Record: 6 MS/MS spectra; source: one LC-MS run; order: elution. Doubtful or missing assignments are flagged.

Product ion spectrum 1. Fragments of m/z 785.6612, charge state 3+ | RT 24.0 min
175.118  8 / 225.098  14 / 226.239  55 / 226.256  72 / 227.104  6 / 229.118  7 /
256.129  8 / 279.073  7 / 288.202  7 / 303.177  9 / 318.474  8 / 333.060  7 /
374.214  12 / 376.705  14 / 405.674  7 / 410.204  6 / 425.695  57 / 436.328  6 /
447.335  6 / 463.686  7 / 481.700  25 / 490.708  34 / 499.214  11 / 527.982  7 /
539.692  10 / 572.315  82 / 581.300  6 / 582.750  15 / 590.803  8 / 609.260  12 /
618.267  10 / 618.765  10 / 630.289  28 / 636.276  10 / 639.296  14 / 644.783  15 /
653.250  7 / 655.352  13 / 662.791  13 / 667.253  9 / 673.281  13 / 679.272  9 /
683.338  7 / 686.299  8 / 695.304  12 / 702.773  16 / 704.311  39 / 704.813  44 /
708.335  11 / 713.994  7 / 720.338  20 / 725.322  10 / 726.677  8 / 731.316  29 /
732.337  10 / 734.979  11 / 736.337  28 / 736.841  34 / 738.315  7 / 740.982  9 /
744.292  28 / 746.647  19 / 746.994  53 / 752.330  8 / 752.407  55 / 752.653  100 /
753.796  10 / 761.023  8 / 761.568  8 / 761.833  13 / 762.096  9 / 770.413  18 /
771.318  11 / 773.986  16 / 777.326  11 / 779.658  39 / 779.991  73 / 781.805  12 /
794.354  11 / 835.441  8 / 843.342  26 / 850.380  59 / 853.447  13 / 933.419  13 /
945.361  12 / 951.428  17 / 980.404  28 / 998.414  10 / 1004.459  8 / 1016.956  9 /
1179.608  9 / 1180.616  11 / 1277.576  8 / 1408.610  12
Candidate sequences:
- HSHHHS[Phospho]SSTPSAATPT[Phospho]PTAGAR, less likely, 30%
- HSHHHSSST[Phospho]PSAATPT[Phospho]PTAGAR, less likely, 25%
- HSHHHSSS[Phospho]TPSAATPT[Phospho]PTAGAR, less likely, 25%
- HSHHHSS[Phospho]STPSAATPT[Phospho]PTAGAR, less likely, 15%
The site of the modification is ambiguous.
Ions assigned, assuming the first:
mz,ion
175.118,y1
303.177,y3
374.214,y4
572.315,y6
850.380,y8
425.695,y8²⁺
951.428,y9
1277.576,y13
639.296,y13²⁺
225.098,b2
499.214,b4
636.276,b5
539.692,b9²⁺
667.253,b12²⁺
702.773,b13²⁺
655.352,y7-H3PO4
752.407,y8-H3PO4
376.705,y8-H3PO4²⁺
853.447,y9-H3PO4
933.419,y9-H2O
1004.459,y10-H2O
1179.608,y13-H3PO4
630.289,y13-H2O²⁺
1016.956,y20-H3PO4²⁺
618.267,b5-H2O
980.404,b9-H3PO4
490.708,b9-H3PO4²⁺
582.750,b11-H3PO4²⁺
704.311,b14-H3PO4²⁺
744.292,b14-H2O²⁺
843.342,b16-H3PO4²⁺
779.658,precursor-H2O³⁺
779.991,precursor-NH3³⁺
256.129,PSA internal
279.073,PT[Phospho] internal
704.813,b14-H3PO4²⁺+i
1180.616,y13-H3PO4+i

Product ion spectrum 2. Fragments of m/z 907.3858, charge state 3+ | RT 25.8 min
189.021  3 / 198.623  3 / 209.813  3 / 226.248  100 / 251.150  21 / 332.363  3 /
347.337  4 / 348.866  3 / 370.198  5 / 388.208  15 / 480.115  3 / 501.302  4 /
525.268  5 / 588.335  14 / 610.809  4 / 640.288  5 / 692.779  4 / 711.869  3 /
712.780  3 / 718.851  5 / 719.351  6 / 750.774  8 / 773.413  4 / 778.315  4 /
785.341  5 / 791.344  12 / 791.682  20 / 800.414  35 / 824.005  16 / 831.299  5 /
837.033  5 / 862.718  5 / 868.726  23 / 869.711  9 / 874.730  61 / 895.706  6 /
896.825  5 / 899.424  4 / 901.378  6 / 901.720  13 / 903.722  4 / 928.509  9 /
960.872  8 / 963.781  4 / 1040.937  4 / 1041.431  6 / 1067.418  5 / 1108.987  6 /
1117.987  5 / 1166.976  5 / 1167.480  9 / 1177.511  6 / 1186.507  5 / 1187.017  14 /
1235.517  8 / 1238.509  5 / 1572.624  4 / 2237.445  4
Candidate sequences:
- IHHHDSSSS[Phospho]SESEYEKPDSPSAVK, less likely, 25%
- IHHHDSSSSS[Phospho]ESEYEKPDSPSAVK, less likely, 20%
- IHHHDSS[Phospho]SSSESEYEKPDSPSAVK, less likely, 15%
- IHHHDSSS[Phospho]SSESEYEKPDSPSAVK, less likely, 10%
- something else, less likely, 30%
The site of the modification is ambiguous.
Ions assigned, assuming the first:
mz,ion
501.302,y5
588.335,y6
800.414,y8
928.509,y9
610.809,y11²⁺
718.851,y13²⁺
1040.937,y19²⁺
1166.976,y21²⁺
778.315,y21³⁺
1235.517,y22²⁺
824.005,y22³⁺
251.150,b2
388.208,b3
525.268,b4
640.288,b5
901.378,b8
750.774,b13²⁺
896.825,b15²⁺
960.872,b16²⁺
1117.987,y21-H3PO4²⁺
370.198,b3-H2O
874.730,precursor-H3PO4³⁺
901.720,precursor-NH3³⁺
719.351,y13²⁺+i
1041.431,y19²⁺+i
1167.480,y21²⁺+i

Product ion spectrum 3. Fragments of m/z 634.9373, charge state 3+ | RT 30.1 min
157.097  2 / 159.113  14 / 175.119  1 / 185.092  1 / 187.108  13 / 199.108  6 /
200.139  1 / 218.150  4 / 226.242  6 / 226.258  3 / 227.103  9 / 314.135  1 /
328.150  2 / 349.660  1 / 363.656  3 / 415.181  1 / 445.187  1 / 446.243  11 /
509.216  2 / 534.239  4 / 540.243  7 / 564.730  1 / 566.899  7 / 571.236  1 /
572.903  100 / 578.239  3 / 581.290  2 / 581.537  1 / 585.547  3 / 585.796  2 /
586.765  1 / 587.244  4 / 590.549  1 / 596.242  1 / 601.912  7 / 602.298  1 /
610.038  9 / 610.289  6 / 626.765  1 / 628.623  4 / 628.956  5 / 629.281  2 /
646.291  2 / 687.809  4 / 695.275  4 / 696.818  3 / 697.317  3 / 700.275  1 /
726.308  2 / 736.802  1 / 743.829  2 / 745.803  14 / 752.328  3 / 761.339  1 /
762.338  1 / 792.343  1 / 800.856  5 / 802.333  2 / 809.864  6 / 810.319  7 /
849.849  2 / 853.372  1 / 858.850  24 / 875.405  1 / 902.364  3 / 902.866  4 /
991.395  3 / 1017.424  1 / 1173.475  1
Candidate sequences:
- VSPETSSSHYQSS[Phospho]PMAK, more likely than not, 75%
- VSPETSSSHYQS[Phospho]SPMAK, less likely, 25%
The site of the modification is ambiguous.
Ions assigned, assuming the first:
mz,ion
218.150,y2
446.243,y4
700.275,y6
991.395,y8
564.730,y9²⁺
695.275,y12²⁺
745.803,y13²⁺
810.319,y14²⁺
858.850,y15²⁺
572.903,y15³⁺
902.364,y16²⁺
601.912,y16³⁺
187.108,b2
200.139,y2-H2O
602.298,y6-H3PO4
646.291,y12-H3PO4²⁺
696.818,y13-H3PO4²⁺
736.802,y13-H2O²⁺
761.339,y14-H3PO4²⁺
809.864,y15-H3PO4²⁺
849.849,y15-H2O²⁺
853.372,y16-H3PO4²⁺
159.113,a2
314.135,SPE internal
328.150,PET internal
415.181,SPET internal
697.317,y13-H3PO4²⁺+i
902.866,y16²⁺+i

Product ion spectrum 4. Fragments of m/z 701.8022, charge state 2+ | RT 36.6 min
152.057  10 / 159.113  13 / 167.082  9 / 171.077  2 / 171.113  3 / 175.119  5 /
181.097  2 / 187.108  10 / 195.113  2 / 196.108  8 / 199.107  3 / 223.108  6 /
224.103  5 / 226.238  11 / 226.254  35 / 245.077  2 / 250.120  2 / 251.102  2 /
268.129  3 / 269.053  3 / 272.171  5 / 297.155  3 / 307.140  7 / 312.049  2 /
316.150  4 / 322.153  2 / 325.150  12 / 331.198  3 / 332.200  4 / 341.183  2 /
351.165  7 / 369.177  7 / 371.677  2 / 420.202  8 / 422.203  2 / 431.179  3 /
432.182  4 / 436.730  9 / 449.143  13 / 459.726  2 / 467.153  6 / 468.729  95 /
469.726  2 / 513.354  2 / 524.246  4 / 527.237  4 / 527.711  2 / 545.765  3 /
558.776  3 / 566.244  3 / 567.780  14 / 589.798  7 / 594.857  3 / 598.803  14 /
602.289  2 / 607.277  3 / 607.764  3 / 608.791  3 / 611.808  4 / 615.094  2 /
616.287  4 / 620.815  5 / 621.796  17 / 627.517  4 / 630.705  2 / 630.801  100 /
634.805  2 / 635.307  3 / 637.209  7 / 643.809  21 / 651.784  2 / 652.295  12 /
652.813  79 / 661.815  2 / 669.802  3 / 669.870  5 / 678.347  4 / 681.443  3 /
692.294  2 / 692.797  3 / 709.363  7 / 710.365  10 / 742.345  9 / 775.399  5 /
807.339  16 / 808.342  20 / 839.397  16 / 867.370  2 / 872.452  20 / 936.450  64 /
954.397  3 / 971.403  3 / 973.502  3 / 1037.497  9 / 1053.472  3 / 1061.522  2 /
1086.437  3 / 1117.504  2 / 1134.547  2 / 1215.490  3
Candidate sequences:
- TS[Phospho]PTPPPHWM[Oxidation]R, almost certain, 98%
Theoretical neutral mass: 1401.5901 Da
Bonds covered: 7 of 10
Ions assigned:
mz,ion
175.119,y1
322.153,y2
742.345,y5
371.677,y5²⁺
839.397,y6
420.202,y6²⁺
936.450,y7
468.729,y7²⁺
1037.497,y8
1134.547,y9
567.780,y9²⁺
269.053,b2
467.153,b4
678.347,y5-CH4SO
775.399,y6-CH4SO
872.452,y7-CH4SO
436.730,y7-CH4SO²⁺
973.502,y8-CH4SO
558.776,y9-H2O²⁺
602.289,y10-H3PO4²⁺
171.077,b2-H3PO4
268.129,b3-H3PO4
369.177,b4-H3PO4
449.143,b4-H2O
652.813,precursor-H3PO4²⁺
669.802,precursor-CH4SO²⁺
692.797,precursor-H2O²⁺

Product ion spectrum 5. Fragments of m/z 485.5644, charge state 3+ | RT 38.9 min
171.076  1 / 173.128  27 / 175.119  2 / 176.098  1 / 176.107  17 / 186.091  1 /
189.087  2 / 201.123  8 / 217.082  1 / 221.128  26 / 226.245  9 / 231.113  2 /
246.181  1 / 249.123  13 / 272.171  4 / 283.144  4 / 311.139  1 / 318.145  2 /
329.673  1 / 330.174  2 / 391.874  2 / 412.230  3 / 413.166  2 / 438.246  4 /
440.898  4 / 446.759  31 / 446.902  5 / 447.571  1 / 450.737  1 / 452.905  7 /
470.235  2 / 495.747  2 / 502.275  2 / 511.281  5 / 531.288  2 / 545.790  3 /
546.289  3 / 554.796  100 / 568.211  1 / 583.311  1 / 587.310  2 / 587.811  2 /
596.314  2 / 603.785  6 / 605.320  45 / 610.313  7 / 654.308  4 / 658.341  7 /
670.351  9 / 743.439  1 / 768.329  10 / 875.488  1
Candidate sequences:
- FTSEPNIRPAS[Phospho]R, almost certain, 99%
Theoretical neutral mass: 1453.6715 Da
Bonds covered: 4 of 11
Ions assigned:
mz,ion
175.119,y1
495.747,y8²⁺
603.785,y10²⁺
654.308,y11²⁺
249.123,b2
412.230,y4-H3PO4
446.759,y8-H3PO4²⁺
511.281,y9-H3PO4²⁺
554.796,y10-H3PO4²⁺
605.320,y11-H3PO4²⁺
231.113,b2-H2O
318.145,b3-H2O
221.128,a2
452.905,precursor-H3PO4³⁺
171.076,TS-H2O internal
189.087,TS internal
217.082,SE internal

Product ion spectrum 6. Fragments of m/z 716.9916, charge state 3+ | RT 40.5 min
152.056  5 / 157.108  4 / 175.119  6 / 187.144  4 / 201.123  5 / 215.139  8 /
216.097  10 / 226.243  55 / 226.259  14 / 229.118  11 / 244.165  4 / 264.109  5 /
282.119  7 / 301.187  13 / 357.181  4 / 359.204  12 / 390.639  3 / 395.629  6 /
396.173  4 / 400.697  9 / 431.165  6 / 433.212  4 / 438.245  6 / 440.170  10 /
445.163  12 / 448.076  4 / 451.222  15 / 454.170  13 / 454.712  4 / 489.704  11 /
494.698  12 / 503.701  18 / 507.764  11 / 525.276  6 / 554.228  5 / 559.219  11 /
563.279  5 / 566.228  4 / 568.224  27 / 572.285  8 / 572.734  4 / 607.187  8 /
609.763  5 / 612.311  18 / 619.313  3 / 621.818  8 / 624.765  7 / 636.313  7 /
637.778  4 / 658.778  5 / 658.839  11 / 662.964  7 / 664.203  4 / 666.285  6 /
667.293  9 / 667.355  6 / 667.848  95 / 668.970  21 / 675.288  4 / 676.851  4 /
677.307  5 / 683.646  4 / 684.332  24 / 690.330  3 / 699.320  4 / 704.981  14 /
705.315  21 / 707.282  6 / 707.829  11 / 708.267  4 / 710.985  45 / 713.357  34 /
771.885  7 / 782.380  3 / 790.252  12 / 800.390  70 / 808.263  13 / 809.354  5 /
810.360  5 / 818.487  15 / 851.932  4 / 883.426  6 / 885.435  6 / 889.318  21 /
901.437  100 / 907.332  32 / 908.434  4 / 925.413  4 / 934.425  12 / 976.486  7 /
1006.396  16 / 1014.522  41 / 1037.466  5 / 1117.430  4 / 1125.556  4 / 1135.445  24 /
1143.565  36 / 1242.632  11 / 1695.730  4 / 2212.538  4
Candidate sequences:
- GSHS[Phospho]GTGGSVVELTSTSSHGPK, highly likely, 90%
- GSHSGT[Phospho]GGSVVELTSTSSHGPK, less likely, 5%
The site of the modification is ambiguous.
Theoretical neutral mass: 2147.9485 Da
Bonds covered: 16 of 21
Taxon: Arabidopsis thaliana
Ions assigned, assuming the first:
mz,ion
244.165,y2
301.187,y3
438.245,y4
525.276,y5
612.311,y6
713.357,y7
357.181,y7²⁺
800.390,y8
400.697,y8²⁺
901.437,y9
451.222,y9²⁺
1014.522,y10
507.764,y10²⁺
1143.565,y11
572.285,y11²⁺
1242.632,y12
621.818,y12²⁺
771.885,y16²⁺
934.425,y19²⁺
668.970,y20³⁺
282.119,b3
607.187,b6
664.203,b7
808.263,b9
907.332,b10
454.170,b10²⁺
1006.396,b11
503.701,b11²⁺
1135.445,b12
568.224,b12²⁺
624.765,b13²⁺
675.288,b14²⁺
782.380,y8-H2O
883.426,y9-H2O
1125.556,y11-H2O
563.279,y11-H2O²⁺
885.435,y19-H3PO4²⁺
925.413,y19-H2O²⁺
264.109,b3-H2O
566.228,b7-H3PO4
790.252,b9-H2O
395.629,b9-H2O²⁺
809.354,b10-H3PO4
889.318,b10-H2O
445.163,b10-H2O²⁺
454.712,b11-H3PO4²⁺
494.698,b11-H2O²⁺
1037.466,b12-H3PO4
1117.430,b12-H2O
559.219,b12-H2O²⁺
666.285,b14-H2O²⁺
684.332,precursor-H3PO4³⁺
710.985,precursor-H2O³⁺
187.144,LT-CO internal
201.123,VE-CO internal
215.139,LT internal
216.097,GTG internal
229.118,VE internal
810.360,b10-H3PO4+i

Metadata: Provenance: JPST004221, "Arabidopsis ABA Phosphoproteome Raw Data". The sample comes from Arabidopsis thaliana. Sample conditions: strain: Col-0; genotype: wild type; material: root; treatment: abscisic acid (ABA); dose: 50 µM; time: 0 min; extract: phosphopeptide enrichment (HAMMOC). Proteins were digested with trypsin. Acquisition details: instrument Q Exactive, fragmentation HCD.